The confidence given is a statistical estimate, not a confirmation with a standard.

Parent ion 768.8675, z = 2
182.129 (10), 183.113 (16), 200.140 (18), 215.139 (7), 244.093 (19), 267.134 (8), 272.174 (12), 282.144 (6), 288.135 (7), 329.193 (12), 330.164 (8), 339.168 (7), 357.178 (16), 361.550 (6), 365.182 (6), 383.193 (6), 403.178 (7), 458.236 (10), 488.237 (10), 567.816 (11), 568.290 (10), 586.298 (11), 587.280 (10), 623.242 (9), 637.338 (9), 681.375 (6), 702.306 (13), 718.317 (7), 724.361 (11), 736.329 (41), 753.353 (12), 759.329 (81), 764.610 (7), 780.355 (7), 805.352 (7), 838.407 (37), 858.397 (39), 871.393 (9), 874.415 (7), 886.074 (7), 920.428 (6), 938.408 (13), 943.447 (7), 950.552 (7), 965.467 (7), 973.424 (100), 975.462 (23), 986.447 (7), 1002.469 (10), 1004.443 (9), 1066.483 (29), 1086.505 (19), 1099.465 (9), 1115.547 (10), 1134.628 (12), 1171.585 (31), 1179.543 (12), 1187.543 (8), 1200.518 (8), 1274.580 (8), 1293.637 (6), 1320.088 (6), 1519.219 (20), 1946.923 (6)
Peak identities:
  272.174 y2
  329.193 y3
  458.236 y4
  587.280 y5
  702.306 y6
  759.329 y7
  858.397 y8
  973.424 y9
  1086.505 y10
  1187.543 y11
  1274.580 y12
  330.164 int. TID
Ranked matches:
1. YVSTIDVGDEEGPR 90%
Modified residues: none; Error: +6.6 ppm; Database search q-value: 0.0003; Taxon: Saccharomyces cerevisiae; Precursor neutral mass: 1535.720 Da; Cleavage: one end was not made by the enzyme; Order not fixed by the main ion series: Y1-V2, P13-R14

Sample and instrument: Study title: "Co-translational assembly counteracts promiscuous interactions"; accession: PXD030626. Taxonomy: Saccharomyces cerevisiae. Strep-Tactin affinity pull-down eluates reduced (TCEP), alkylated (IAA), S-trap tryptic digestion, OASIS desalting; nano-LC C18 (50 cm) 90 min gradient, data-dependent HCD on Orbitrap Fusion Lumos. Proteins were cut into peptides with trypsin. The mass spectrometer used for acquisition was Orbitrap Fusion Lumos. Processing: isotope clusters collapsed and converted to charge 1; other peaks left as measured.